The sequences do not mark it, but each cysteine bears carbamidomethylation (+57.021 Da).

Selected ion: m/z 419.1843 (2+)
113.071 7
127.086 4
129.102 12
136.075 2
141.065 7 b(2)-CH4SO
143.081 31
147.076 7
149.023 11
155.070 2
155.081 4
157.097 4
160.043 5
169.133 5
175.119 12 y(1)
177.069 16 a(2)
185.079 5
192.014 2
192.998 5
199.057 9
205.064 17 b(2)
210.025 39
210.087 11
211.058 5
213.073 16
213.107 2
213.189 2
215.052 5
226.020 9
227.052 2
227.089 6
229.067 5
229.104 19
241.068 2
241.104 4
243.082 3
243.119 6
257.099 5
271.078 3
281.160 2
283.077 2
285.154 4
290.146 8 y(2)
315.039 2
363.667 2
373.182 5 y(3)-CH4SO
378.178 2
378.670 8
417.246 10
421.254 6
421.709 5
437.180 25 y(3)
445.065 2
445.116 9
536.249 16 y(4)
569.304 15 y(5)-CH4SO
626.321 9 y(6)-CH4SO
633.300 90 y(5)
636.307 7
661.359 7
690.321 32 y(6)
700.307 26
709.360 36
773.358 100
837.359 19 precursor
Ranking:
#1 M[Oxidation]GPVM[Oxidation]DR (0.99)
Calculated mass: 836.3521 Da
Precursor error: +2.4 ppm
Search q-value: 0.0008

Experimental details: Species in the dataset: Homo sapiens and Mus musculus. Conditions of this sample: method: HCD, Orbitrap MS/MS peak list (MaxQuant). The proteins had been digested by trypsin. Note that fragments of known charge are reported as if singly charged.